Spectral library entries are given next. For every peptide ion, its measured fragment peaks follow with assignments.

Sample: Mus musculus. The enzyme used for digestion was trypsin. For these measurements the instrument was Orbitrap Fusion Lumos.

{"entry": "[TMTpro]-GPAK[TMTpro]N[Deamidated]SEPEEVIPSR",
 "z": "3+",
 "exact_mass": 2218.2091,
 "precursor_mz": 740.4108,
 "peaks": [[175.118, 20, "y1"], [230.170, 27], [232.176, 7], [305.214, 22, "cleaved tag"], [342.177, 16, "y3-NH3"], [356.145, 9, "internal-EPE"], [359.203, 27, "y3"], [362.235, 16, "b1"], [388.287, 9], [406.261, 9], [451.319, 15], [455.213, 8, "internal-PEEV"], [472.287, 9, "y4"], [534.320, 9], [547.344, 6], [548.372, 33], [571.355, 13, "y5"], [700.398, 11, "y6"], [704.473, 8], [806.507, 8], [819.450, 8], [922.534, 9], [926.492, 52, "y8"], [932.536, 6], [946.587, 8], [1055.534, 6, "y9"], [1077.654, 19, "b5"], [1124.557, 7, "y10-H2O"], [1142.566, 100, "y10"], [1257.594, 30, "y11"], [1293.728, 14, "b7"], [1323.792, 48], [1479.912, 19], [1648.866, 16, "b10"], [1747.932, 6, "b11"], [1891.952, 6], [1904.955, 10], [1908.970, 25], [2063.090, 50], [2219.211, 20, "parent"]]}
ID confidence: confident, 99%

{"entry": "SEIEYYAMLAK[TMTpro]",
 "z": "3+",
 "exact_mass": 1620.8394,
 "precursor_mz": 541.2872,
 "peaks": [[110.071, 12], [120.080, 8], [136.075, 69, "imm(Y)"], [189.087, 14, "a2"], [207.112, 7, "internal-YA-CO"], [217.082, 18, "b2"], [217.136, 6], [230.170, 15], [235.107, 7, "internal-YA"], [243.133, 10, "internal-EI"], [249.159, 8], [293.113, 8, "internal-EY"], [299.139, 7, "internal-YY-CO"], [305.214, 15, "cleaved tag"], [327.134, 7, "internal-YY"], [330.166, 7, "b3"], [388.287, 7], [398.170, 7, "internal-YYA"], [404.282, 7], [406.197, 6, "internal-IEY"], [419.257, 6], [427.227, 10], [438.166, 7], [451.319, 100, "y1"], [459.208, 7, "b4"], [468.277, 11], [506.289, 25], [522.356, 95, "y2"], [534.356, 10], [538.351, 10], [581.361, 15], [591.378, 7], [598.354, 7], [602.346, 18], [619.373, 25], [635.440, 24, "y3"], [690.409, 34], [739.405, 13], [749.399, 27], [766.480, 7, "y4"]]}
ID confidence: confident, 99%